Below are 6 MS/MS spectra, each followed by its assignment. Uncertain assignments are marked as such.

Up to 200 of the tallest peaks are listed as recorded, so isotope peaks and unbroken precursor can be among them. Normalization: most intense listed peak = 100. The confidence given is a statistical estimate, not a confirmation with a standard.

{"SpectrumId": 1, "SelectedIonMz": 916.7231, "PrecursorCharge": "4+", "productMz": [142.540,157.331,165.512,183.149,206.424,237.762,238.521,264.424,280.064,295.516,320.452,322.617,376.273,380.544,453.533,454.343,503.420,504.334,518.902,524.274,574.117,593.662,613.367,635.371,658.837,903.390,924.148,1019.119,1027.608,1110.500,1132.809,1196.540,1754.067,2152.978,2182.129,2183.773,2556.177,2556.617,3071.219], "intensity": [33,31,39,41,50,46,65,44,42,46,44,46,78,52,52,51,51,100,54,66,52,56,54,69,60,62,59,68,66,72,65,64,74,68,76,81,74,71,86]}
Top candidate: [+229.1629]-MYPTDDSAPLPAGTLDQPLFEVIQEAMQK[+229.1629]
P(correct): 60%
Measured neutral mass: 3662.863 Da
Peak annotations:
y1	376.273
y2	504.334
b2	524.274
y3	635.371
b8	1110.500

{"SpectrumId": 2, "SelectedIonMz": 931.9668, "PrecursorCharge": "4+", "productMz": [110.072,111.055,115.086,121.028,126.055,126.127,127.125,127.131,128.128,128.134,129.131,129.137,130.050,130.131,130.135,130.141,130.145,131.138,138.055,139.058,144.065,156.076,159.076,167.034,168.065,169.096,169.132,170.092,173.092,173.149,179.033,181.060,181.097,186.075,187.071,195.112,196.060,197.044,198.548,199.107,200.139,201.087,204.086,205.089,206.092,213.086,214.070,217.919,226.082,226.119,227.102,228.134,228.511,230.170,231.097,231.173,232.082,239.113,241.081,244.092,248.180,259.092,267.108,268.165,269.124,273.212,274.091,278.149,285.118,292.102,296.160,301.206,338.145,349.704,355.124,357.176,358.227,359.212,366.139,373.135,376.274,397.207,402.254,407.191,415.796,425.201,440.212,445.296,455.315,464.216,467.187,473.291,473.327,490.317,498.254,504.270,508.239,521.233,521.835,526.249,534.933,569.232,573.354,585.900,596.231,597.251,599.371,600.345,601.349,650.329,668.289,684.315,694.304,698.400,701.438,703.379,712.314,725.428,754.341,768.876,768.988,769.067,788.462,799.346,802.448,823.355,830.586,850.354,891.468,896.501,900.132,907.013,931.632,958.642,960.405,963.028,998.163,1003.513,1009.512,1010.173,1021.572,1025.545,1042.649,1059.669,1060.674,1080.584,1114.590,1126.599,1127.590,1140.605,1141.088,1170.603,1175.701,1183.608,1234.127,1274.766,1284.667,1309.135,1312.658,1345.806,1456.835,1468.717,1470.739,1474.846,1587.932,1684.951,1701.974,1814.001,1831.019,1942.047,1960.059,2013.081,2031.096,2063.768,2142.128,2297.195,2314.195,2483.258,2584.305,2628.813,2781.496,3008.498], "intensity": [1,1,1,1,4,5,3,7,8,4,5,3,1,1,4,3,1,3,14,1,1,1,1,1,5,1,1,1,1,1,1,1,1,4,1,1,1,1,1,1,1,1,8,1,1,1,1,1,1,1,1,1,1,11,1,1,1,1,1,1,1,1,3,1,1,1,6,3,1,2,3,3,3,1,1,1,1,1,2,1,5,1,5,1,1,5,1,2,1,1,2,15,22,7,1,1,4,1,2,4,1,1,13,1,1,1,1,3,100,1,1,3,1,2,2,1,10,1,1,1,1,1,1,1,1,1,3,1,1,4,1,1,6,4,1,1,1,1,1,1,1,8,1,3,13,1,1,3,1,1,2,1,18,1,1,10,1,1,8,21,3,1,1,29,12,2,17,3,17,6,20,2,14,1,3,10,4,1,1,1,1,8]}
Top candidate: [+229.1629]-ATAQPPTETGESS[+79.9663]QAEENIEAVDETK[+229.1629]PK[+229.1629]
P(correct): 90%
Alternatives: [+229.1629]-ATAQPPTETGES[+79.9663]SQAEENIEAVDETK[+229.1629]PK[+229.1629], 10%
The site of the modification is ambiguous.
Measured neutral mass: 3723.838 Da
Peak annotations for the leading candidate:
reporter	126.127
reporter	127.125
reporter	127.131
reporter	128.128
reporter	128.134
reporter	129.131
reporter	129.137
reporter	130.131
reporter	130.135
reporter	130.141
reporter	130.145
reporter	131.138
TG internal	159.076
TA internal	173.092
PT-H2O internal	181.097
GE internal	187.071
PP internal	195.112
PT internal	199.107
NI-CO internal	200.139
AE internal	201.087
TE-H2O internal	213.086
EN-H2O internal	226.082
QP internal	226.119
NI internal	228.134
intact tag	230.170
TE internal	231.097
intact tag 13C	231.173
EE-H2O internal	241.081
EN internal	244.092
EE internal	259.092
a1	273.212
PPT-H2O internal	278.149
PPT internal	296.160
b1	301.206
EEN-H2O internal	355.124
ENI internal	357.176
EEN internal	373.135
y1	376.274
b2	402.254
y3++	415.796
PPTE internal	425.201
a3	445.296
y2-H2O	455.315
b3	473.291
y2	473.327
y5-H2O++	521.835
PPTET internal	526.249
a4	573.354
b4	601.349
b5	698.400
DETK[+229.1629] internal	703.379
y3	830.586
b7	896.501
y12-H2O++	907.013
b8	1025.545
y5	1060.674
y16-H3PO4++	1114.590
b9	1126.599
y6	1175.701
b10	1183.608
y7	1274.766
a11	1284.667
b11	1312.658
y8	1345.806
y9-H2O	1456.835
b13-H3PO4	1468.717
y9	1474.846
y10	1587.932
y11-NH3	1684.951
y11	1701.974
y12-NH3	1814.001
y12	1831.019
y13-H2O	1942.047
y13	1960.059
y14-H2O	2013.081
y14	2031.096
y15-NH3	2142.128

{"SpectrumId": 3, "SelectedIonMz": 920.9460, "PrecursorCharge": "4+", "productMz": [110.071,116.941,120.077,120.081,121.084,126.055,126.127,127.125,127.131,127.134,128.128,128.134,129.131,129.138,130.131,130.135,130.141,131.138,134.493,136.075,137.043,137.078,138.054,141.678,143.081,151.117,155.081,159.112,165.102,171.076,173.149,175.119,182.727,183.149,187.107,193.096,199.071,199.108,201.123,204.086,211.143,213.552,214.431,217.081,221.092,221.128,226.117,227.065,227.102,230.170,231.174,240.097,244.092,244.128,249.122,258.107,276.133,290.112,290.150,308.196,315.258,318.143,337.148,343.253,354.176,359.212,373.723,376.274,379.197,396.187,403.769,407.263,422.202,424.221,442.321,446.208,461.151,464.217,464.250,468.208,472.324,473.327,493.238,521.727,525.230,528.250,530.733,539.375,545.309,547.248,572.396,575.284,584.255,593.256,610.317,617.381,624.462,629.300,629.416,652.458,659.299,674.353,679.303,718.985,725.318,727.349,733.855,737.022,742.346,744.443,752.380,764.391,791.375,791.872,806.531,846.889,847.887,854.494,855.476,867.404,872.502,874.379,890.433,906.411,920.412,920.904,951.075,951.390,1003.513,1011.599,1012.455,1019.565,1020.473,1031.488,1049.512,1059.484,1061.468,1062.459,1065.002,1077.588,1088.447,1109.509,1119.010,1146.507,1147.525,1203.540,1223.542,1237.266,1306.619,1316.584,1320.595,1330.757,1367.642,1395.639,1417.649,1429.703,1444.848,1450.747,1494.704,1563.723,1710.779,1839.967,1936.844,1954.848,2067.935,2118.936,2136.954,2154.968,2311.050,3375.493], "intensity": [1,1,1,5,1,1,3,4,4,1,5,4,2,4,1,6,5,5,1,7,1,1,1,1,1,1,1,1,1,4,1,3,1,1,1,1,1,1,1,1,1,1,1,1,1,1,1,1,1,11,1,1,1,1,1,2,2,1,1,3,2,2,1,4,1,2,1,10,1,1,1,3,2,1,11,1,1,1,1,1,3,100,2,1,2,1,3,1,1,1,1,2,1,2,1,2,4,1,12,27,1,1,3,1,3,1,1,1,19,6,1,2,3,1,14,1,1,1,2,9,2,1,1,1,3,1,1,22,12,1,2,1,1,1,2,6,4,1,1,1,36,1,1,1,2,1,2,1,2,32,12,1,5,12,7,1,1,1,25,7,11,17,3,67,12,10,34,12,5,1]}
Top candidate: [+229.1629]-ESETC[+57.0215]DHPPIVSEEDISVGYSTFQDGVPK[+229.1629]
P(correct): 99%
Measured neutral mass: 3679.755 Da
Peak annotations:
immonium H	110.071
immonium F	120.081
immonium F 13C	121.084
reporter	126.127
reporter	127.125
reporter	127.131
reporter	127.134
reporter	128.128
reporter	128.134
reporter	129.131
reporter	129.138
reporter	130.131
reporter	130.135
reporter	130.141
reporter	131.138
immonium Y	136.075
immonium Y 13C	137.078
VS-CO internal	159.112
PI-CO internal	183.149
VS internal	187.107
GY-CO internal	193.096
SE-H2O internal	199.071
IS internal	201.123
PI internal	211.143
SE internal	217.081
GY internal	221.092
TF-CO internal	221.128
SVG-H2O internal	226.117
intact tag	230.170
intact tag 13C	231.174
QD internal	244.092
SVG internal	244.128
TF internal	249.122
FQ internal	276.133
PPI internal	308.196
b1	359.212
y1	376.274
PPIV internal	407.263
SEED internal	461.151
y2	473.327
y3	572.396
b3	575.284
b8-H2O++	584.255
b8++	593.256
y4	629.416
y5	744.443
b12++	791.375
b12++ 13C	791.872
b13-H2O++	846.889
y6-H2O	854.494
y6-NH3	855.476
y6	872.502
b6	951.390
y7	1019.565
b7	1088.447
a10	1367.642
b10	1395.639
b11	1494.704
b12-H2O	1563.723
b13	1710.779
b15-H2O	1936.844
b15	1954.848
b16	2067.935
b17-H2O	2136.954
b17	2154.968
b19	2311.050

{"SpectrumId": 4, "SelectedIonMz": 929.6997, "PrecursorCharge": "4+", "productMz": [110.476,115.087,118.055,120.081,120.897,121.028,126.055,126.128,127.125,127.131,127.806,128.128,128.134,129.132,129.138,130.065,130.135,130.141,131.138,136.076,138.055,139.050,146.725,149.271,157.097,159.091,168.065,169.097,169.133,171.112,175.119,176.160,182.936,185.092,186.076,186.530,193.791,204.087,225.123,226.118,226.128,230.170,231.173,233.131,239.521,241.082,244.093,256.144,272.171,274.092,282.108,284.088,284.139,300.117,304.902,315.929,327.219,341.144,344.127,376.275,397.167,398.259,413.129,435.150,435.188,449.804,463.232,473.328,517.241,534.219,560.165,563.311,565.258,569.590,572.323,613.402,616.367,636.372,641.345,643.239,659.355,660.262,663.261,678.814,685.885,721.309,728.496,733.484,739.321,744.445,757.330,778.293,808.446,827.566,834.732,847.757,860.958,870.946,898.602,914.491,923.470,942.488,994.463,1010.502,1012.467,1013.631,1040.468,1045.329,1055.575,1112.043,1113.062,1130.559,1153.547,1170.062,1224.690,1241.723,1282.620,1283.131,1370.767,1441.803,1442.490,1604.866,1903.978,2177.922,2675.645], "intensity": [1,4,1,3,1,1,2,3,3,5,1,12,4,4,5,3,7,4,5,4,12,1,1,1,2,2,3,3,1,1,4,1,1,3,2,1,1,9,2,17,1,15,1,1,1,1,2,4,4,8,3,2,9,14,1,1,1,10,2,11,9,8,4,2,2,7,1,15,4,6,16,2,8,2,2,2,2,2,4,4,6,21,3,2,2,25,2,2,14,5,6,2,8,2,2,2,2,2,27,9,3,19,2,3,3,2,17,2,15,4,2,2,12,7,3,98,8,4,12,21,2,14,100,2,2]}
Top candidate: [+229.1629]-S[+79.9663]VSSSPWLPQDGFDPSDYAEPMDAVVK[+229.1629]PR
P(correct): 98%
Measured neutral mass: 3714.770 Da
Peak annotations:
immonium F	120.081
reporter	126.128
reporter	127.125
reporter	127.131
reporter	128.128
reporter	128.134
reporter	129.132
reporter	129.138
reporter	130.135
reporter	130.141
reporter	131.138
immonium Y	136.076
SP-CO internal	157.097
immonium W	159.091
AV internal	171.112
y1	175.119
SP internal	185.092
PQ internal	226.118
intact tag	230.170
intact tag 13C	231.173
QD internal	244.093
PW-CO internal	256.144
y2	272.171
DPS-H2O internal	282.108
PW internal	284.139
DPS internal	300.117
PQD internal	341.144
PMD internal	344.127
b1	397.167
b2-H3PO4	398.259
DGFD internal	435.150
y6++	449.804
PSDYA internal	534.219
b3-H2O	565.258
b4-H3PO4	572.323
b5-H3PO4	659.355
PQDGFD internal	660.262
PSDYAE internal	663.261
y10++	685.885
y4	728.496
b5-H2O	739.321
b5	757.330
y5	827.566
y6	898.602
b7-H3PO4	942.488
a7	1012.467
y7	1013.631
b7	1040.468
b8-H3PO4	1055.575
y18++	1112.043
b8	1153.547
y9-NH3	1224.690
y9	1241.723
y10	1370.767
y11	1441.803
y12	1604.866
y15	1903.978

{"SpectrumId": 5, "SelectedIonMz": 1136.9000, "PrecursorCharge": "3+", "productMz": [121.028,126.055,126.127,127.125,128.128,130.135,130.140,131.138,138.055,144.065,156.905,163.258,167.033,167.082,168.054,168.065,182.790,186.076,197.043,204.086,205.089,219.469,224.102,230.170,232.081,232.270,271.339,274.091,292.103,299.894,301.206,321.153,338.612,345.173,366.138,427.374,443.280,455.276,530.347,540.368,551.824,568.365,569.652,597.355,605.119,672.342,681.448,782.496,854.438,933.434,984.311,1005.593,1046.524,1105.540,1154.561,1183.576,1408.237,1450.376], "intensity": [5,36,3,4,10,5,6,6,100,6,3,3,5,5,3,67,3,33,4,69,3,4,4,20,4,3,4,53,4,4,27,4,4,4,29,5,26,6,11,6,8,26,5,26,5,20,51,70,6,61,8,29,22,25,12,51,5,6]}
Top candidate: [+229.1629]-APGLITPGS[+79.9663]PPPAQQNQYVHISSSPQNTGR
P(correct): 90%
Measured neutral mass: 3407.678 Da
Peak annotations:
reporter	126.127
reporter	127.125
reporter	128.128
reporter	130.135
reporter	130.140
reporter	131.138
intact tag	230.170
b1	301.206
b3	455.276
a4	540.368
b4	568.365
y6	672.342
b5	681.448
b6	782.496
y9	933.434
b9-H3PO4	1005.593
y10	1046.524
y11	1183.576

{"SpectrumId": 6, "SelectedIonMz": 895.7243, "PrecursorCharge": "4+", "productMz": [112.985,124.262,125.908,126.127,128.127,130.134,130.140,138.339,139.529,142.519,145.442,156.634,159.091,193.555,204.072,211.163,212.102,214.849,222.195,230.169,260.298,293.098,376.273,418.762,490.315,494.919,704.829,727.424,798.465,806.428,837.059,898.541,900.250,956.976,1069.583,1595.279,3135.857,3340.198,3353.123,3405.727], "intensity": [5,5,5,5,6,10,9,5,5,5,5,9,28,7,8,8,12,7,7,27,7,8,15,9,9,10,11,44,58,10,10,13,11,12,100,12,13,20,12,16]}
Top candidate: [+229.1629]-AAQAGVAVGDWVLSIDGENAGSLTHIEAQNK[+229.1629]
P(correct): 60%
Measured neutral mass: 3578.868 Da
Peak annotations:
reporter	126.127
reporter	128.127
reporter	130.134
reporter	130.140
immonium W	159.091
intact tag	230.169
y1	376.273
y2	490.315
b6	727.424
b7	798.465
y13++	806.428
y16++	956.976
b10	1069.583

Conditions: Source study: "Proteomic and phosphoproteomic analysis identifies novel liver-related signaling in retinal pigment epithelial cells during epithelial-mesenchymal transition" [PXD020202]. Source organism: Homo sapiens. The study examines early signaling and protein abundance changes during epithelial-mesenchymal transition of human induced pluripotent stem cell-derived retinal pigment epithelium monolayers. EMT was induced by enzymatic dissociation or by co-treatment with TGF-beta and TNF-alpha, and the proteome and phosphoproteome were measured at 1 hour and 12 hours. Ten samples were multiplexed with TMT 10-plex. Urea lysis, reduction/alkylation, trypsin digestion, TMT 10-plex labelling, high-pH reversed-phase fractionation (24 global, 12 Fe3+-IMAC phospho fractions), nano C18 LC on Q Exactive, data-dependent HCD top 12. Proteins were cut into peptides with trypsin. Instrument of acquisition: Q Exactive. Charge deconvolution was applied to those fragments whose charge was readable.